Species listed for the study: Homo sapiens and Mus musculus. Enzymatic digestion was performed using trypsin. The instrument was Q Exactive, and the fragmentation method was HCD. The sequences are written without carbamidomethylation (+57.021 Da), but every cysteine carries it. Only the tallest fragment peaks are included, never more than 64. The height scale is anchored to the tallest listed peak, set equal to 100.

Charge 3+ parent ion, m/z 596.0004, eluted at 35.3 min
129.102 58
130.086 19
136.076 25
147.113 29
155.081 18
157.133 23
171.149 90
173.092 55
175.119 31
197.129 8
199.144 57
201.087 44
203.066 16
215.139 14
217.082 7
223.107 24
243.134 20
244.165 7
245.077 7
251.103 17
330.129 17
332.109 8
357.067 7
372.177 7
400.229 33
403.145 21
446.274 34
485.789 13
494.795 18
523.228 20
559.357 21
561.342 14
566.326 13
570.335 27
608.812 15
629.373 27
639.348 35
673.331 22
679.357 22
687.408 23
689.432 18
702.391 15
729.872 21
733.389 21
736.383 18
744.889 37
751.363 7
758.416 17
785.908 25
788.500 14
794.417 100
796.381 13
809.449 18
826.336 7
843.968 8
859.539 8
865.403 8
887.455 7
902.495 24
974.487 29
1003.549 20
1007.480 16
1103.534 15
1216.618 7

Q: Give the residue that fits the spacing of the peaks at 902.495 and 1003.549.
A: Observed 101.054, residue mass 101.048, matched to threonine (T).

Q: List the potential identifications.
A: VVVNQDKTSQQISALR
Estimated confidence: very high

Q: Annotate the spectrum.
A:
  171.15 a2
  175.12 y1
  199.14 b2
  446.27 y4
  559.36 y5
  566.33 y10²⁺
  679.36 y12-NH3²⁺
  687.41 y6
  736.38 y13-NH3²⁺
  744.89 y13²⁺
  785.91 y14-NH3²⁺
  794.42 y14²⁺
  843.97 y15²⁺
  902.50 y8
  1003.55 y9
Apparently also in the isolation window: AEELELESEEGATRPK (3+, m/z 596.63): y1 147.11, b2 201.09, y2 244.17, b3 330.13, y6 629.37, y7 758.42, y8 887.46, y9 974.49, y10 1103.53, y11 1216.62